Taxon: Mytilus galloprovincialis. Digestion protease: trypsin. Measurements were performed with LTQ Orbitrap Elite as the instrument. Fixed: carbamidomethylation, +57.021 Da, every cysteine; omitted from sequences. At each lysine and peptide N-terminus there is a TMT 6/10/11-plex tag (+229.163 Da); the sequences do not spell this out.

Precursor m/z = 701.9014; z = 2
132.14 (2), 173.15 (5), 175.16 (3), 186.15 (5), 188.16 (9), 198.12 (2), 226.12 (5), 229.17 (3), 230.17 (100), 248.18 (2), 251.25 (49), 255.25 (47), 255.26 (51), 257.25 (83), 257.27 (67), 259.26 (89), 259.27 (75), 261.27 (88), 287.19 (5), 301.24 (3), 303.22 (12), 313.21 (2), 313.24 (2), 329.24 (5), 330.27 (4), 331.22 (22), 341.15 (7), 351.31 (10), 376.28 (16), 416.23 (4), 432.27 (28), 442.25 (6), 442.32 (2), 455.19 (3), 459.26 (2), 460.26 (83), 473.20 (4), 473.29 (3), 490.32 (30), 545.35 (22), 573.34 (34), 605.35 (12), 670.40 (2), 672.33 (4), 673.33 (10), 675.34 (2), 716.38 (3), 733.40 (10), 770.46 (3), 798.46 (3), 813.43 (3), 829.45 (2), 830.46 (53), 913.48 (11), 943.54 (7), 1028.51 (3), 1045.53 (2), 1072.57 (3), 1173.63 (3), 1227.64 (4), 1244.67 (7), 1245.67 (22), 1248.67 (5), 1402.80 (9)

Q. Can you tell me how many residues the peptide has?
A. It has 8 residues.

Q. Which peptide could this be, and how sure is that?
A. TELPQDNK (prob. 0.99)

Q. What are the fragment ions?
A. intact tag (230.17), a(1) (303.22), b(1) (331.22), internal PQD (341.15), y(1) (376.28), a(2) (432.27), b(2)-H2O (442.25), internal PQDN (455.19), b(2) (460.26), y(2)-NH3 (473.29), y(2) (490.32), a(3) (545.35), b(3) (573.34), y(3) (605.35), b(4) (670.40), y(4)-NH3 (716.38), y(4) (733.40), a(5) (770.46), b(5) (798.46), y(5)-NH3 (813.43), y(5) (830.46), b(6) (913.48), y(6) (943.54), y(7) (1072.57), parent (1402.80)

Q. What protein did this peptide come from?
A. Uncharacterized protein (MGAL_10B022346, A0A8B6ETT5), residues 711 to 718.

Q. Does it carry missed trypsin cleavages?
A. Missed cleavages: none.

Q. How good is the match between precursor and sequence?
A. The deviation from the calculated m/z of 701.9007 is +0.9 ppm.

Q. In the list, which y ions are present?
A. y1, y2, y3, y4, y5, y6 and y7.